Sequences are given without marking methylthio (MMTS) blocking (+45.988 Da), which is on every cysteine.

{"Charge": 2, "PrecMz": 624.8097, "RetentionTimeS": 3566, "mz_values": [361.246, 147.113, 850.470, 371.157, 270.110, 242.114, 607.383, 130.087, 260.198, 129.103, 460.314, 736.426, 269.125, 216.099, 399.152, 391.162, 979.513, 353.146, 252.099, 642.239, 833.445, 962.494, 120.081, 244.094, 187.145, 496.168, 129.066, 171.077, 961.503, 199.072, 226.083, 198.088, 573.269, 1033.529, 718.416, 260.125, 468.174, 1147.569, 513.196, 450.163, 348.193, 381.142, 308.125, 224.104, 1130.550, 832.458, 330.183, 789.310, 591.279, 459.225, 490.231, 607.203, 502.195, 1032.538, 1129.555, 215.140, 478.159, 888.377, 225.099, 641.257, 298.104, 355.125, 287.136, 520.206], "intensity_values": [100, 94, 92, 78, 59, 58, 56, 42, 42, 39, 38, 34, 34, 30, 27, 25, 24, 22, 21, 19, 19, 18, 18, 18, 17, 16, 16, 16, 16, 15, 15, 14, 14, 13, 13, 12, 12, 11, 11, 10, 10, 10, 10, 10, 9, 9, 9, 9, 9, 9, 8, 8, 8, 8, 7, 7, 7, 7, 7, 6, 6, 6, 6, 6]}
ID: no peptide assigned
Observed mass: 1247.605 Da

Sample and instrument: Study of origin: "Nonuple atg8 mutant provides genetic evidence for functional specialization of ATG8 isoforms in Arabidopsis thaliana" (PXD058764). The biological source of the sample is Arabidopsis thaliana. The sample: strain: Col-0; material: seedlings, 7-day-old; extract: streptavidin pull-down of biotinylated proteins, on-bead trypsin digest. Protein digestion was performed with trypsin. Instrument and fragmentation method: Orbitrap Exploris 480, HCD.